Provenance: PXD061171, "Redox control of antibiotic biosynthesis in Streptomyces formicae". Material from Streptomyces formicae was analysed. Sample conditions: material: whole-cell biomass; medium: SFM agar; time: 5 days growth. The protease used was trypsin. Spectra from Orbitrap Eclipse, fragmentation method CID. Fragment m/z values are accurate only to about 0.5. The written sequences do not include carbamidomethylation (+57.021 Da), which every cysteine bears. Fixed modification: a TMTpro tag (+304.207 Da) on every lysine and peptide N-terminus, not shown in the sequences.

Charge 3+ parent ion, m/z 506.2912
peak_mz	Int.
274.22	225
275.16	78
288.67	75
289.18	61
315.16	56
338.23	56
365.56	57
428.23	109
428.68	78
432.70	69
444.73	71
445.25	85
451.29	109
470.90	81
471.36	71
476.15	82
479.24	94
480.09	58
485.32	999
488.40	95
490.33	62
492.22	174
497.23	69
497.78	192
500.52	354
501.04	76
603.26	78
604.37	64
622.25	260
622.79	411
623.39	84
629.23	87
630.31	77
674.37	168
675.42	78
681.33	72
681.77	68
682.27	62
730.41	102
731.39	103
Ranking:
* ALNALTHAM(+15.99)VR | 99%
PTMs: oxidation on M9 | Elemental formula: C59[13C]7H114N18[15N]2O18S | Monoisotopic mass: 1515.8516 Da | Precursor mass error: +0.1 ppm | Backbone bonds with an ion: 6 of 10 | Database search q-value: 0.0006 | Source protein: 3-hydroxyisobutyryl-CoA hydrolase (KY5_7616, A0A291QMC7) | Residues the ladder does not order: A1-N3, A8-M9, V10-R11
Peaks accounted for:
274.22  y2+
492.22  y4+
629.23  y5+
315.16  y5++
730.41  y6+
365.56  y6++
603.26  b3+
674.37  b4+
445.25  b6++
622.79  b9++
471.36  b2-H2O+
500.52  parent-H2O+++
675.42  b4+ M+1